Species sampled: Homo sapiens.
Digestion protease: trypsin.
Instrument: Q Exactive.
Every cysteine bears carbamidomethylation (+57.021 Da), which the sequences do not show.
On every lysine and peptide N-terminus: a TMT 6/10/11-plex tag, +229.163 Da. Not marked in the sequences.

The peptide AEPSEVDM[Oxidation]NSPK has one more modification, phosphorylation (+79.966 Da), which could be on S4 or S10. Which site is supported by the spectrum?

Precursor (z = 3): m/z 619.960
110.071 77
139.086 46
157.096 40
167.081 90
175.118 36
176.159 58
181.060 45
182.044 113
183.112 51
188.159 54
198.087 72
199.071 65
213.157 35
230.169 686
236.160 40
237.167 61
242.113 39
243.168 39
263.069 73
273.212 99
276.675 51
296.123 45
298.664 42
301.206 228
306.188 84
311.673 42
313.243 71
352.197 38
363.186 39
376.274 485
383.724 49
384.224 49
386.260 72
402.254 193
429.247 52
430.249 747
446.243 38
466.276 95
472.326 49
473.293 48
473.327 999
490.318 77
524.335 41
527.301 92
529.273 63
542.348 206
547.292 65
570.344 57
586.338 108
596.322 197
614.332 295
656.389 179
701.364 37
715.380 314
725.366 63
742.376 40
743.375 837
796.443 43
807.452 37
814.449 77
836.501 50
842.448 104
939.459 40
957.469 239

The fragment evidence, b4 at 614.332, b5 at 743.375 and b7 at 957.469, agrees with S10 but not with S4. Modification site S10, peptide AEPSEVDM[Oxidation]NS[Phospho]PK.

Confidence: firm, 99%
Peaks accounted for:
* 230.169 = tag ion
* 237.167 = y2(2+)
* 263.069 = int(DM[Oxidation])
* 273.212 = a1
* 301.206 = b1
* 376.274 = y1
* 402.254 = a2
* 430.249 = b2
* 473.327 = y2
* 527.301 = b3
* 542.348 = y3-H3PO4
* 586.338 = a4
* 596.322 = b4-H2O
* 614.332 = b4
* 656.389 = y4-H3PO4
* 715.380 = a5
* 725.366 = b5-H2O
* 743.375 = b5
* 814.449 = a6
* 842.448 = b6
* 939.459 = b7-H2O
* 957.469 = b7